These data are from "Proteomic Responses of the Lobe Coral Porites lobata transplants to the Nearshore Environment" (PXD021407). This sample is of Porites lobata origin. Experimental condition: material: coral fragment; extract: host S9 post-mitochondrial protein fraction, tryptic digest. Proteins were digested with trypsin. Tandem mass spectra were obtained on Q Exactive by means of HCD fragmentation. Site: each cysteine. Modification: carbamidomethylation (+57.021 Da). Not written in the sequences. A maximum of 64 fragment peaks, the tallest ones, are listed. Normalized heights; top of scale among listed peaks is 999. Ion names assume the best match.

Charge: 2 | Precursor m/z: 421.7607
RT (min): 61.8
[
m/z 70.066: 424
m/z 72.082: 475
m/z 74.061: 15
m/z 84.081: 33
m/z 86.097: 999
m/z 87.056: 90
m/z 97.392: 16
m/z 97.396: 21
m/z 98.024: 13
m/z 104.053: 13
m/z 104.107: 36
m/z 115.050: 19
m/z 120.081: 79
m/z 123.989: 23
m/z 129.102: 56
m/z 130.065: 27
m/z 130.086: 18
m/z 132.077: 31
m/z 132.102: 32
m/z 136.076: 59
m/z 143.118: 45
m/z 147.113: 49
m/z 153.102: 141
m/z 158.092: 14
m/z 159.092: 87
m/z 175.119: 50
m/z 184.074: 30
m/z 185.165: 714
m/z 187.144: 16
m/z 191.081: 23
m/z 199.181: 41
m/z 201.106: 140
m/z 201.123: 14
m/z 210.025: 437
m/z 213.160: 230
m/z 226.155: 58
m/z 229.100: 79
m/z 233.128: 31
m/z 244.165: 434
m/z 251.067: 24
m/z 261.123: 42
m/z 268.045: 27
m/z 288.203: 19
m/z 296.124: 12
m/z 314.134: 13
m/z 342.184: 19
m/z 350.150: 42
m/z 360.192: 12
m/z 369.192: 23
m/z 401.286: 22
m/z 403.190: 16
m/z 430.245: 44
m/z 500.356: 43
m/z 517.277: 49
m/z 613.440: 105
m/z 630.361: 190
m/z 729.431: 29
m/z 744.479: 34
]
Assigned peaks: 147.113: y1; 244.165: y2; 430.245: y3; 517.277: y4; 630.361: y5; 729.431: y6; 213.160: b2; 129.102: y1-H2O; 130.086: y1-NH3; 226.155: y2-H2O; 185.165: a2; 201.123: internal-LS; 70.066: imm P; 72.082: imm V; 84.081: imm K-NH3; 86.097: imm L/I; 159.092: imm W
Proposed sequence: LVLSWPK, secure, 99%
Precursor error: +0.8 ppm | Explained intensity: 66% | Backbone bonds with an ion: 6 of 6 | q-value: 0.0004 | Species: Porites lobata | Observed mass: 841.507 Da | Order not fixed by the main ion series: none